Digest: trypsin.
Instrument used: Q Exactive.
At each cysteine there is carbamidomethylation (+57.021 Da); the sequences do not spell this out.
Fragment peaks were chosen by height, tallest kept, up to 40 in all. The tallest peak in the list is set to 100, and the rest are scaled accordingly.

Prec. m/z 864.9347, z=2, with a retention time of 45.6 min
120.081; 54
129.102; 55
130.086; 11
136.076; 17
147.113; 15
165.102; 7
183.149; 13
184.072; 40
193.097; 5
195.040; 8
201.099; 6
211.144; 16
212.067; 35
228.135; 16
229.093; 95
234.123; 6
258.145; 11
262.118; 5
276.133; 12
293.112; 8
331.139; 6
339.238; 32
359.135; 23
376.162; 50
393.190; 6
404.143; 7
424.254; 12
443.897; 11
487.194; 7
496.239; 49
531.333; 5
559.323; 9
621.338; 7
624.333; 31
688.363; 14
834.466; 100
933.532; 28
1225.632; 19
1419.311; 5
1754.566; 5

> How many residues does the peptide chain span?
Residue count: 14.

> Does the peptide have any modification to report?
No modification to report.

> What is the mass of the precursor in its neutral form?
That works out to 1727.855 Da: (m/z − 1.00728) × 2.

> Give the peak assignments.
  147.113 y1 +K
  496.239 y4 +GYE
  624.333 y5 +K
  834.466 y7 +PL
  933.532 y8 +V
  1225.632 y10 +YE
  229.093 b2 +NN
  376.162 b3 +F
  129.102 y1-H2O
  130.086 y1-NH3
  258.145 y2-H2O
  212.067 b2-NH3
  359.135 b3-NH3
  487.194 b4-NH3
  201.099 a2
  183.149 int(PL-CO)
  211.144 int(PL)
  234.123 int(NF-CO)
  262.118 int(NF)
  276.133 int(FQ)
  293.112 int(YE)
  339.238 int(PLK)
  559.323 int(PLKGY)
  688.363 int(PLKGYE)
  120.081 immonium F
  136.076 immonium Y

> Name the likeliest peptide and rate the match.
NNFQYEVPLKGYEK (0.99)

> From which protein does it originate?
Glutathione hydrolase proenzyme (ggt, A0A0B7GPJ9, Treponema phagedenis), residues 527 to 540.

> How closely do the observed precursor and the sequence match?
m/z calculated: 864.9332. Resulting error: +1.7 ppm.

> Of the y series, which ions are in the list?
y1, y4, y5, y7, y8 and y10.

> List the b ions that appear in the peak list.
b2 and b3.